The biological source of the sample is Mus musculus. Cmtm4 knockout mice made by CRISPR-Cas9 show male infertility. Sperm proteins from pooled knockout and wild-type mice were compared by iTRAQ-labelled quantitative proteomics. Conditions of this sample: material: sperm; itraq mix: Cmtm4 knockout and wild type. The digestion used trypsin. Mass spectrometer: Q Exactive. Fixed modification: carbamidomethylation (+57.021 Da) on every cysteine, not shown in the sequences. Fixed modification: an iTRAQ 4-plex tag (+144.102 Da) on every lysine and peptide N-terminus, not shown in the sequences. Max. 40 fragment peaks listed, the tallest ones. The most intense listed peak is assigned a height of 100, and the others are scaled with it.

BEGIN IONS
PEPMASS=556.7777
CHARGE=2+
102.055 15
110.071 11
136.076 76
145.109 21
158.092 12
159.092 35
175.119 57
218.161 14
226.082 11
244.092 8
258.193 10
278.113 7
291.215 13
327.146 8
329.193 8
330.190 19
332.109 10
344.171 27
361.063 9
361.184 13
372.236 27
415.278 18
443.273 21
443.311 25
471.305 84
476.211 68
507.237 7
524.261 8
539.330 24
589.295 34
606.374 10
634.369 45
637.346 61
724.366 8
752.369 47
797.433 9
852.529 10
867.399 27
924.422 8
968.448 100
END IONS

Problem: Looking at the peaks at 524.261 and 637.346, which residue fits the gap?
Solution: Observed 113.085, residue mass 113.084, matched to leucine or isoleucine (L/I).

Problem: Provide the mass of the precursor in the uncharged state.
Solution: Computed: 1111.541 Da. Method: (m/z − 1.00728) × 2.

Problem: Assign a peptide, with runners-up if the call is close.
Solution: TDDLYWR
Posterior probability: 99%

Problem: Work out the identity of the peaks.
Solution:
136.076 imm Y
145.109 whole tag
158.092 y1-NH3
159.092 imm W
175.119 y1
218.161 a1
344.171 y2-NH3
361.184 b2
476.211 b3
507.237 y3-NH3
524.261 y3
589.295 b4
637.346 y4
867.399 y6

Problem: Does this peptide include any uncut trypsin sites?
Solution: No missed cleavages.

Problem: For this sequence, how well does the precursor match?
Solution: Theoretical m/z 556.7783; mass error -1.0 ppm.

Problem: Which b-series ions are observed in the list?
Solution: b2, b3 and b4.

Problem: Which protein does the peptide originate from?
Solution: Sperm-associated microtubule inner protein 4 (Spmip4, Q9D5Y0), residues 437 to 443.